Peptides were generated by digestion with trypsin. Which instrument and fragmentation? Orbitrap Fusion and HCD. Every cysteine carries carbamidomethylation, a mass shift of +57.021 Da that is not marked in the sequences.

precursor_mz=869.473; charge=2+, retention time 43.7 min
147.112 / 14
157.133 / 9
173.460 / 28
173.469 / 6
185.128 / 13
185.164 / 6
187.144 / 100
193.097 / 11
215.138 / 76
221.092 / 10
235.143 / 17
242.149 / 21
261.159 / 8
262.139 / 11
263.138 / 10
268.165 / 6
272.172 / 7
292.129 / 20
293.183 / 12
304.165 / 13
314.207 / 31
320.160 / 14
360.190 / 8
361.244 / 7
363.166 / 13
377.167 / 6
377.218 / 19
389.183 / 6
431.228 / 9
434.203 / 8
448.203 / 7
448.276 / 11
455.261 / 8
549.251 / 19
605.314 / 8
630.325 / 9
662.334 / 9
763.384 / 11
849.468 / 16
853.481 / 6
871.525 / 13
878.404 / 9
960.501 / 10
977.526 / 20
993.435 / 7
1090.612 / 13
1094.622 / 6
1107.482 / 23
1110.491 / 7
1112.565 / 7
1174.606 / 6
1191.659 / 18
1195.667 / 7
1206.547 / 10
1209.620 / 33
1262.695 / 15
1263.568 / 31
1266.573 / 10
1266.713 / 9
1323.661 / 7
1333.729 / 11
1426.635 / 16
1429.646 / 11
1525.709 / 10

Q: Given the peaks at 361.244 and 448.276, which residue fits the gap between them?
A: The difference is 87.032, which corresponds to serine (S), residue mass 87.032.

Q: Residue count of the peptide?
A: Residue count: 17.

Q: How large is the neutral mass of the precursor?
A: 1736.931 Da; that is (m/z − 1.00728) times 2.

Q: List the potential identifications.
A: LAGYAATIQSTNVSTLK
Probability: 99%
Other possibilities: none

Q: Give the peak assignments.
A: 147.11: y1, 361.24: y3, 448.28: y4, 849.47: y8, 977.53: y9, 1090.61: y10, 1191.66: y11, 1262.70: y12, 1333.73: y13, 185.13: b2, 242.15: b3, 960.50: y9-NH3, 630.33: b7-H2O, 157.13: a2, 292.13: internal AGY, 363.17: internal AGYA

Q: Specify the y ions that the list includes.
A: y1, y3, y4, y8, y9, y10, y11, y12 and y13.

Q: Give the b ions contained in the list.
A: b2 and b3.

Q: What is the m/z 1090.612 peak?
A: Ion y10 is the peak at m/z 1090.612: the last 10 residues (IQSTNVSTLK), charge 1+.